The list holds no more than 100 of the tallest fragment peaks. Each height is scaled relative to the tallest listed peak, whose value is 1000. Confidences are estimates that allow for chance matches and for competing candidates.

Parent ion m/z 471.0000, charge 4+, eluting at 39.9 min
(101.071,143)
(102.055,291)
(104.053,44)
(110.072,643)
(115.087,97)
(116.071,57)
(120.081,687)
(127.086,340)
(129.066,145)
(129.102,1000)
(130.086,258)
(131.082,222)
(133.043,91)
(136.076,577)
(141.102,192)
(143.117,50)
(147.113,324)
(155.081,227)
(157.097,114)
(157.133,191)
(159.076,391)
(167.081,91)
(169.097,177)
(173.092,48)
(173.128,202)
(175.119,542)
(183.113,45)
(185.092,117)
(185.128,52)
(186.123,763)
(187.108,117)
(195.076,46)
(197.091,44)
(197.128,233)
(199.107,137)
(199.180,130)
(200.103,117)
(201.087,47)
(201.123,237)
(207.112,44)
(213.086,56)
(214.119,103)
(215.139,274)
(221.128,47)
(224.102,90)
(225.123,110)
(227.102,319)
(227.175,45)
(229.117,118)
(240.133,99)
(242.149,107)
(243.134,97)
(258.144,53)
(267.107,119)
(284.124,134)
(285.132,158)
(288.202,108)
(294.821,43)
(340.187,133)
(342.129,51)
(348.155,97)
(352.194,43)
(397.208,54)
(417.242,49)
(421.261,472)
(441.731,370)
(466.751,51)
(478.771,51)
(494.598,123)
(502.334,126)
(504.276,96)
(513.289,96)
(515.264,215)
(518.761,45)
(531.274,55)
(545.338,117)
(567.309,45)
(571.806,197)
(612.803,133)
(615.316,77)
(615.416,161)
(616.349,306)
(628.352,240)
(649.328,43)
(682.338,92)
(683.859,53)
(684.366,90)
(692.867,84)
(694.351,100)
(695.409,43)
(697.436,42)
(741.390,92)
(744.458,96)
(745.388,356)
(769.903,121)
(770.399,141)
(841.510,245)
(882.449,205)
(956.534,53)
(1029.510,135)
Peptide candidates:
1. TGSPGPELLFHEGQQKR | probable
Modified residues: none
Monoisotopic mass: 1879.9541 Da
Mass error: +8.9 ppm
Bond coverage: 11 of 16
Species: Homo sapiens
Measured neutral mass: 1879.971 Da
Fragment ions:
immonium Q	101.071
immonium E	102.055
immonium H	110.072
immonium F	120.081
a_2	131.082
b_2	159.076
y_1	175.119
int GPE	284.124
y_7+++	294.821
int PEL	340.187
int GPEL	397.208
y_7++	441.731
y_12+++	494.598
y_8++	515.264
y_9++	571.806
y_5	616.349
y_10++	628.352
y_11-H2O++	683.859
y_11-NH3++	684.366
y_11++	692.867
y_12++	741.390
y_6	745.388
y_13++	769.903
y_13++ isotope	770.399
y_7	882.449
y_8	1029.510

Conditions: The sample was obtained from Homo sapiens. The sample: material: peripheral blood mononuclear cells; treatment: inflammatory stimulation plus dexamethasone; extract: nuclear proteins; method: Q Exactive LC-MS/MS. Enzymatic digestion was performed using trypsin. Fragmentation method: HCD.